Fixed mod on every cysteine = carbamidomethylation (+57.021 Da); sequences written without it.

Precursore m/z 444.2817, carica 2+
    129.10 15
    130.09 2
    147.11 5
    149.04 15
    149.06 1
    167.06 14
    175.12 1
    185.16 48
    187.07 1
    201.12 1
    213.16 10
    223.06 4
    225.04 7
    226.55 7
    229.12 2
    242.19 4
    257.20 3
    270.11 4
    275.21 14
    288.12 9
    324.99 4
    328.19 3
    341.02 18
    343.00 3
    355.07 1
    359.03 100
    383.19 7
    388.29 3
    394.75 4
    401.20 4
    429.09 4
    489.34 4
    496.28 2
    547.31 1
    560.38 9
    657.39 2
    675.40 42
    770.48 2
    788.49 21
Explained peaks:
129.10 → y1-H2O+
130.09 → y1-NH3+
147.11 → y1+
185.16 → a2+
187.07 → int. DA
201.12 → int. LD-CO
213.16 → b2+
229.12 → int. LD
242.19 → int. IK
257.20 → y2-H2O+
270.11 → int. DAT-H2O
275.21 → y2+
288.12 → int. DAT
328.19 → b3+
388.29 → y3+
394.75 → y7++
401.20 → int. LDAT
489.34 → y4+
560.38 → y5+
657.39 → y6-H2O+
675.40 → y6+
770.48 → y7-H2O+
788.49 → y7+
Top hit: VLDATIKK (very high)
Elemental formula: C40H74N10O12
Monoisotopic mass: 886.5488 Da
Mass error: +0.1 ppm
Stretches of unproven order: none

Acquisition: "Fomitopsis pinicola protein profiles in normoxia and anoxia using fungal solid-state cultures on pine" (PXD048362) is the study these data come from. The sample analysed here came from Fomitopsis pinicola. The sample was digested using trypsin. Which instrument? Orbitrap Exploris 480.